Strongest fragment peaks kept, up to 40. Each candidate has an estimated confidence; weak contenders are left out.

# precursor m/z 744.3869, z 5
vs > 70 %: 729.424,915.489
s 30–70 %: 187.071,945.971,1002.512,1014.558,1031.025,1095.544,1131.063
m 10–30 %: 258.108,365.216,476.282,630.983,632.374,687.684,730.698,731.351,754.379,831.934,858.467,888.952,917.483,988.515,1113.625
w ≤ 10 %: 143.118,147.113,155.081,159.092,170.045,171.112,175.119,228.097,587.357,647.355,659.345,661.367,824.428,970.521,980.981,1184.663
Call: ATKGRILTVEDHYYEGGIGEAVSSAVVGEPGVTVTR (prob. 0.90)
Modifications: none | Formula: C162H261N45O55 | Mass error: -0.8 ppm | Share of listed intensity explained: 85% | Order not shown by the fragments: A1-D11, V22-A25, G31-V32, T33-T35
Peak labels: 143.12 int GI-CO; 155.08 b2-H2O+; 171.11 int GI; 175.12 y1+; 187.07 int EG; 258.11 int GEA; 365.22 y7++; 476.28 y4+; 630.98 b17+++; 632.37 y6+; 661.37 b12++; 687.68 b19+++; 729.42 y7+; 730.70 b20+++; 754.38 b21+++; 824.43 b14++; 858.47 y8+; 888.95 b15++; 915.49 y9+; 945.97 b17++; 1002.51 b18++; 1014.56 y10+; 1031.03 b19++; 1095.54 b20++; 1113.63 y11+; 1131.06 b21++; 1184.66 b11+

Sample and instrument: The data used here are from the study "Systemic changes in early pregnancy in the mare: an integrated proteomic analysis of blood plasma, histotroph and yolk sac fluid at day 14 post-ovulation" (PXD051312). The specimen is from Equus caballus. The protease used was trypsin. MS/MS fragmentation: HCD.